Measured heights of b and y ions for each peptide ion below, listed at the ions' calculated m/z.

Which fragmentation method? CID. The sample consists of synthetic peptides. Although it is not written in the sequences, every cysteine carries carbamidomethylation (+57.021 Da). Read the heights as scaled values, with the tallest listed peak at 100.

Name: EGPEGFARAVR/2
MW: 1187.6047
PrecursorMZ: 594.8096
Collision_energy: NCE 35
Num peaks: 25
175.119 5 y1
187.071 1 b2
274.187 1 y2
284.124 3 b3
345.224 3 y3
360.219 1 y6^2
388.730 36 y7^2
413.167 1 b4
453.251 2 y8^2
458.220 1 b9^2
470.188 1 b5
501.326 5 y4
501.778 5 y9^2
530.288 100 y10^2
572.363 3 y5
617.257 3 b6
688.294 1 b7
719.431 1 y6
776.453 4 y7
844.395 3 b8
905.495 1 y8
915.432 1 b9
1002.548 1 y9
1014.500 9 b10
1059.569 1 y10

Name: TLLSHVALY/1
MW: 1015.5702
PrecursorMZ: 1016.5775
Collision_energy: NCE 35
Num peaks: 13
295.165 1 y2
328.223 1 b3
366.202 1 y3
415.255 1 b4
465.271 1 y4
552.314 8 b5
602.330 4 y5
651.382 43 b6
689.362 5 y6
722.420 49 b7
802.446 3 y7
835.504 100 b8
915.530 1 y8

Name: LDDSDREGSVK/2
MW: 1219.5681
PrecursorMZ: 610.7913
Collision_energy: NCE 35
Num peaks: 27
229.118 3 b2
246.181 2 y2
333.213 1 y3
338.193 4 y6^2
344.145 2 b3
390.235 7 y4
395.706 1 y7^2
416.178 1 b7^2
431.177 1 b4
439.222 34 y8^2
444.688 1 b8^2
488.204 10 b9^2
496.736 100 y9^2
519.277 2 y5
537.739 1 b10^2
546.204 9 b5
554.249 14 y10^2
675.378 17 y6
702.305 3 b6
790.405 3 y7
831.348 11 b7
877.437 4 y8
888.369 2 b8
975.401 11 b9
992.464 6 y9
1074.470 28 b10
1107.491 1 y10

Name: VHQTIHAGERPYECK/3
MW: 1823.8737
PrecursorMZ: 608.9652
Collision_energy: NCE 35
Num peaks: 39
183.100 1 b3^2
237.135 23 b2
290.166 3 b5^2
300.128 1 y4^2
307.143 10 y2
348.655 2 y5^2
358.696 2 b6^2
365.193 7 b3
394.214 1 b7^2
422.725 2 b8^2
426.705 2 y6^2
436.186 2 y3
466.241 3 b4
491.227 2 y7^2
555.256 39 y9^2
565.297 9 b10^2
579.325 15 b5
599.249 2 y4
623.785 36 y10^2
680.327 14 y11^2
695.355 3 b12^2
696.302 6 y5
716.384 3 b6
730.851 38 y12^2
759.876 29 b13^2
787.421 36 b7
794.880 100 y13^2
839.891 7 b14^2
844.442 1 b8
852.403 3 y6
863.410 3 y14^2
973.485 2 b9
981.446 3 y7
1038.467 2 y8
1109.504 2 y9
1129.586 1 b10
1246.563 1 y10
1359.647 1 y11
1460.695 1 y12

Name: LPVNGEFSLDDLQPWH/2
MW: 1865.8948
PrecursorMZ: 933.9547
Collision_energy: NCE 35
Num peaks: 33
310.213 3 b3
342.156 7 y2
424.255 5 b4
439.209 100 y3
481.277 2 b5
512.248 1 y8^2
567.267 7 y4
610.320 11 b6
629.299 1 y10^2
680.352 29 y5
722.331 2 y12^2
757.388 8 b7
779.352 3 y13^2
795.378 33 y6
828.886 5 y14^2
844.420 6 b8
877.413 45 y15^2
910.405 28 y7
957.504 5 b9
1023.489 15 y8
1072.531 29 b10
1110.521 43 y9
1187.558 37 b11
1257.590 37 y10
1300.642 11 b12
1386.632 6 y11
1428.701 63 b13
1443.654 16 y12
1525.753 1 b14
1557.697 18 y13
1656.765 7 y14
1711.833 9 b15
1753.818 1 y15

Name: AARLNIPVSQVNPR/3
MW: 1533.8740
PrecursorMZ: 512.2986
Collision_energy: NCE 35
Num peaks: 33
175.119 2 y1
243.145 3 y4^2
272.172 15 y2
299.183 2 b3
307.174 3 y5^2
320.200 9 b6^2
350.690 32 y6^2
368.727 40 b7^2
386.215 52 y3
400.225 1 y7^2
412.267 5 b4
418.261 52 b8^2
448.751 100 y8^2
461.777 28 b9^2
485.283 48 y4
505.293 1 y9^2
525.806 27 b10^2
526.310 31 b5
575.341 53 b11^2
613.342 20 y5
618.857 3 y11^2
632.362 16 b12^2
639.394 82 b6
680.888 2 b13^2
696.907 1 y12^2
700.374 56 y6
732.426 1 y13^2
736.446 1 b7
799.442 10 y7
835.515 25 b8
896.495 12 y8
922.547 3 b9
1050.605 1 b10

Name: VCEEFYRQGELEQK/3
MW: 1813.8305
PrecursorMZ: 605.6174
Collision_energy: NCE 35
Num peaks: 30
259.153 4 y4^2
260.106 6 b2
275.171 2 y2
352.185 1 y6^2
389.149 1 b3
404.214 1 y3
416.214 1 y7^2
492.716 5 b7^2
494.265 4 y8^2
517.298 4 y4
518.192 2 b4
556.745 1 b8^2
575.796 6 y9^2
585.256 1 b9^2
646.341 1 y5
649.330 11 y10^2
649.777 2 b10^2
665.260 1 b5
703.362 1 y6
706.319 2 b11^2
713.852 20 y11^2
778.373 100 y12^2
828.323 1 b6
831.421 1 y7
834.870 1 b13^2
858.388 33 y13^2
984.424 1 b7
1150.585 1 y9
1169.504 1 b9
1298.547 1 b10

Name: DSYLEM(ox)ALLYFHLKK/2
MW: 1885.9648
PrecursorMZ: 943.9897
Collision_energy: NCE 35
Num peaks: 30
275.208 10 y2
366.130 11 b3
388.292 13 y3
474.787 2 y7^2
479.214 10 b4
525.351 29 y4
531.329 4 y8^2
608.256 19 b5
640.365 14 y10^2
672.419 66 y5
750.347 11 b12^2
755.292 26 b6
761.429 22 y12^2
826.329 53 b7
835.482 100 y6
842.960 35 y13^2
886.476 68 y14^2
948.567 15 y7
1052.497 32 b9
1061.651 61 y8
1132.688 64 y9
1215.560 54 b10
1279.723 43 y10
1362.629 8 b11
1408.766 39 y11
1499.688 23 b12
1521.850 12 y12
1612.772 25 b13
1684.913 3 y13
1740.867 17 b14

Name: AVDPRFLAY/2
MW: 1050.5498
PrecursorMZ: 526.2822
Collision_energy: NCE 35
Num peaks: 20
171.113 20 b2
182.081 47 y1
253.118 21 y2
270.150 1 b5^2
286.140 29 b3
366.202 1 y3
383.716 3 y6^2
400.227 1 b7^2
435.745 24 b8^2
441.229 22 y7^2
490.764 4 y8^2
513.271 2 y4
539.294 2 b5
669.372 1 y5
686.362 4 b6
766.425 70 y6
799.446 38 b7
870.483 92 b8
881.452 100 y7
980.520 1 y8

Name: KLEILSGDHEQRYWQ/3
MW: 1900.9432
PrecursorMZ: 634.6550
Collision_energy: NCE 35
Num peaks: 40
186.118 1 b3^2
242.186 2 b2
299.202 1 b5^2
333.156 3 y2
371.229 2 b3
428.742 1 b8^2
455.214 1 y6^2
484.313 3 b4
496.219 1 y3
497.272 7 b9^2
523.744 10 y7^2
561.793 6 b10^2
581.257 6 y8^2
597.397 3 b5
609.768 3 y9^2
625.822 2 b11^2
652.320 4 y4
653.284 15 y10^2
684.429 2 b6
703.873 2 b12^2
709.826 20 y11^2
741.451 1 b7
766.368 27 y12^2
780.379 13 y5
785.405 12 b13^2
830.889 72 y13^2
856.477 12 b8
878.444 48 b14^2
887.431 100 y14^2
909.421 10 y6
993.536 1 b9
1046.480 2 y7
1122.579 1 b10
1161.507 1 y8
1218.529 2 y9
1250.638 1 b11
1305.561 2 y10
1406.739 1 b12
1418.645 1 y11
1531.729 1 y12

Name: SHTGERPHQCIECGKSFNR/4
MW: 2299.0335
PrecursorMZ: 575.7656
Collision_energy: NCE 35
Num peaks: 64
175.119 1 y1
192.087 1 b4^2
223.442 1 b6^3
225.098 13 b2
255.793 1 b7^3
262.135 2 y4^2
289.162 1 y2
290.141 1 y7^3
301.479 1 b8^3
326.146 3 b3
326.182 3 y5^2
333.156 2 y8^3
344.165 1 b9^3
370.850 1 y9^3
383.167 1 b4
383.186 1 b7^2
434.708 14 y7^2
435.204 14 b11^3
436.230 3 y3
478.218 1 b12^3
499.230 1 y8^2
512.210 7 b5
512.566 7 y12^3
515.744 4 b9^2
523.262 16 y4
531.561 11 b13^3
544.917 13 y13^3
550.568 13 b14^3
555.772 15 y9^2
593.267 5 b15^3
595.760 3 b10^2
596.951 6 y14^3
622.277 2 b16^3
635.787 2 y10^2
639.965 3 y15^3
651.357 5 y5
652.302 3 b11^2
658.972 100 y16^3
668.311 2 b6
671.300 3 b17^3
699.816 4 y11^2
708.379 9 y6
709.315 6 b18^3
716.823 6 b12^2
738.341 3 y18^3
765.364 2 b7
768.346 3 y12^2
816.872 5 y13^2
825.349 4 b14^2
868.409 2 y7
889.396 2 b15^2
894.923 1 y14^2
902.423 1 b8
932.912 1 b16^2
987.955 1 y16^2
997.452 2 y8
1006.447 1 b17^2
1030.481 1 b9
1063.468 1 b18^2
1107.008 1 y18^2
1110.536 1 y9
1190.512 1 b10
1270.567 1 y10
1432.639 1 b12

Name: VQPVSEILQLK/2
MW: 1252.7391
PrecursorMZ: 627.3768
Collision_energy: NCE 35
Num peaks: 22
228.134 22 b2
260.197 1 y2
325.187 1 b3
372.237 1 y6^2
388.255 2 y3
424.255 2 b4
465.287 1 y8^2
501.340 2 y4
511.287 1 b5
513.813 53 y9^2
577.843 1 y10^2
614.424 1 y5
640.330 1 b6
743.466 2 y6
753.414 1 b7
830.498 6 y7
866.498 3 b8
929.567 1 y8
994.557 2 b9
1026.619 100 y9
1107.641 1 b10
1154.678 1 y10